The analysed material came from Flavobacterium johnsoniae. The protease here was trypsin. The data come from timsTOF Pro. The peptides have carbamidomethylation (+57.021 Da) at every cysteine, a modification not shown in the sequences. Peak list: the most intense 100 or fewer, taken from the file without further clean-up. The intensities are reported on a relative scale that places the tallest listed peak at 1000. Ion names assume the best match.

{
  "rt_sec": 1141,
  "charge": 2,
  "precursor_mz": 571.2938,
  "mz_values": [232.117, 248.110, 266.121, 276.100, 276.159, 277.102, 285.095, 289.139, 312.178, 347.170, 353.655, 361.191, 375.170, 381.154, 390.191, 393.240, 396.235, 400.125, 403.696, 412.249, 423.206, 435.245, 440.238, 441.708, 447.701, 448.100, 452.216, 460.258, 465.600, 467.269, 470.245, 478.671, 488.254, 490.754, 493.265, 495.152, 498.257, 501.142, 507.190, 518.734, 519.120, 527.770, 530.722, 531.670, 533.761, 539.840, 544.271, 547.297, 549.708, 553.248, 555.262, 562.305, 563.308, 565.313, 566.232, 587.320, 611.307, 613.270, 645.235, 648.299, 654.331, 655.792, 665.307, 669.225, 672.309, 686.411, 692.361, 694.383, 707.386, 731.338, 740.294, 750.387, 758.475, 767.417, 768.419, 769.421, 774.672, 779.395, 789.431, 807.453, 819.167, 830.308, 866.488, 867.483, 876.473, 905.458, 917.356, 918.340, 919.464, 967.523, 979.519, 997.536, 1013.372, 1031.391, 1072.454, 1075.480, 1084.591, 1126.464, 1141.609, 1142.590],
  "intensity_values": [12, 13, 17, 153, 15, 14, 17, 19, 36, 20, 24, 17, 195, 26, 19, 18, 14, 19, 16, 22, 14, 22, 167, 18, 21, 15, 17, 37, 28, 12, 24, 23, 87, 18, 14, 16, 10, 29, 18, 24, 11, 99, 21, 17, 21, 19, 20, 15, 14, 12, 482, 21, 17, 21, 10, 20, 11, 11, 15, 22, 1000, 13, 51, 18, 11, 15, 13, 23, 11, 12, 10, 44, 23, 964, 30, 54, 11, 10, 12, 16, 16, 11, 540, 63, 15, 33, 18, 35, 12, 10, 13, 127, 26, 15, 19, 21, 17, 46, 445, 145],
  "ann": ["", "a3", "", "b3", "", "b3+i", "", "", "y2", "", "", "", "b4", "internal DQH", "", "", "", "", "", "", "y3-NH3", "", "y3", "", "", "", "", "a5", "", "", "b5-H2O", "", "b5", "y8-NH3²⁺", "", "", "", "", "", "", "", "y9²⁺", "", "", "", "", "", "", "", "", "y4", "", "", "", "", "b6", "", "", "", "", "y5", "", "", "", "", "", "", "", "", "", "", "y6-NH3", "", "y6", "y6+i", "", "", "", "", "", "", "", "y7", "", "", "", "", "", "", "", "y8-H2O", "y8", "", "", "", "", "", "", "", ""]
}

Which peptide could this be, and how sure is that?
SGMVIVDQHR
ID confidence: 0.99
Other possibilities: nothing close

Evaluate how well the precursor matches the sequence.
The calculated m/z comes out at 571.2928, for an error of +1.8 ppm.

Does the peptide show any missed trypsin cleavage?
None present.

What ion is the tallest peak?
m/z: 654.331 | Ion: y5 | Description: the last 5 residues (VDQHR), charge 1+